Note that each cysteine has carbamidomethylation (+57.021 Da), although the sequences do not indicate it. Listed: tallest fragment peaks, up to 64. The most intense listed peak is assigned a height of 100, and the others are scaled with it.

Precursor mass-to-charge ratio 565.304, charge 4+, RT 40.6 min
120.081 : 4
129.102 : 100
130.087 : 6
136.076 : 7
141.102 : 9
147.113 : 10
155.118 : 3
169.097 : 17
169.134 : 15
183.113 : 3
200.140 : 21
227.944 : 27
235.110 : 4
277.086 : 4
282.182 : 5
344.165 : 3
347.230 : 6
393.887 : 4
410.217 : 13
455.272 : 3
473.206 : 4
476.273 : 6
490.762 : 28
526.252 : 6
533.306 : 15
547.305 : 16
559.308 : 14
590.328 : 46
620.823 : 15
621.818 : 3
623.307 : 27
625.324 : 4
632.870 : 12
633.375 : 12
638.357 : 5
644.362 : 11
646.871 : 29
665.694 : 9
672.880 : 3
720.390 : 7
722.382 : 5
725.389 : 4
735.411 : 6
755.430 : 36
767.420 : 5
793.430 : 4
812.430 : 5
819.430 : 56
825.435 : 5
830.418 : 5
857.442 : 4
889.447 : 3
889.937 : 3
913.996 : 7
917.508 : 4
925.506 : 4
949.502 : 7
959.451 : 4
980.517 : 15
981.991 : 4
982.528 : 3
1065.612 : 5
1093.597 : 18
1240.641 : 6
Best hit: AKPALEDLRQGLM[Oxidation]PVM[Oxidation]ESLK
Match confidence: secure
Theoretical neutral mass: 2257.1810 Da; Intensity explained: 57%; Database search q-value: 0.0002; Protein match: Apolipoprotein A-I (Apoa1, G5BQH5); Location: 228-247; Species: Heterocephalus glaber
Interpreted peaks:
120.081 : 4 (none)
129.102 : 100 (y1-H2O)
130.087 : 6 (y1-NH3)
136.076 : 7 (none)
141.102 : 9 (none)
147.113 : 10 (y1)
155.118 : 3 (none)
169.097 : 17 (none)
169.134 : 15 (none)
183.113 : 3 (b2-NH3)
200.140 : 21 (b2)
227.944 : 27 (none)
235.110 : 4 (none)
277.086 : 4 (none)
282.182 : 5 (int. PAL)
344.165 : 3 (int. M[Oxidation]PV)
347.230 : 6 (y3)
393.887 : 4 (b11^3)
410.217 : 13 (y7^2)
455.272 : 3 (int. LRQG)
473.206 : 4 (int. PVM[Oxidation]E)
476.273 : 6 (y4)
490.762 : 28 (none)
526.252 : 6 (int. PALED)
533.306 : 15 (none)
547.305 : 16 (none)
559.308 : 14 (y5-CH4SO)
590.328 : 46 (b11^2)
620.823 : 15 (none)
621.818 : 3 (none)
623.307 : 27 (y5)
625.324 : 4 (none)
632.870 : 12 (none)
633.375 : 12 (none)
638.357 : 5 (b12-NH3^2)
644.362 : 11 (none)
646.871 : 29 (b12^2)
665.694 : 9 (none)
672.880 : 3 (none)
720.390 : 7 (b13^2)
722.382 : 5 (y6)
725.389 : 4 (b7)
735.411 : 6 (none)
755.430 : 36 (y7-CH4SO)
767.420 : 5 (none)
793.430 : 4 (none)
812.430 : 5 (none)
819.430 : 56 (y7)
825.435 : 5 (none)
830.418 : 5 (none)
857.442 : 4 (y15-CH4SO^2)
889.447 : 3 (y15^2)
889.937 : 3 (none)
913.996 : 7 (none)
917.508 : 4 (none)
925.506 : 4 (none)
949.502 : 7 (none)
959.451 : 4 (none)
980.517 : 15 (none)
981.991 : 4 (none)
982.528 : 3 (none)
1065.612 : 5 (none)
1093.597 : 18 (none)
1240.641 : 6 (none)

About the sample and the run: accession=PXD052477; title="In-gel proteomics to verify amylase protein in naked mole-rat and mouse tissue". The study covers Mus musculus and Heterocephalus glaber. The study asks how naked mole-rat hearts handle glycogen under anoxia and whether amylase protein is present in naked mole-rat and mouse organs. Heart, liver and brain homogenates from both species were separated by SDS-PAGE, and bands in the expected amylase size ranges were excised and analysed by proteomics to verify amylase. Experimental condition: extract: in-gel tryptic digest. Enzymatic digestion was performed using trypsin. Instrument: Orbitrap Exploris 480 (fragmentation by HCD).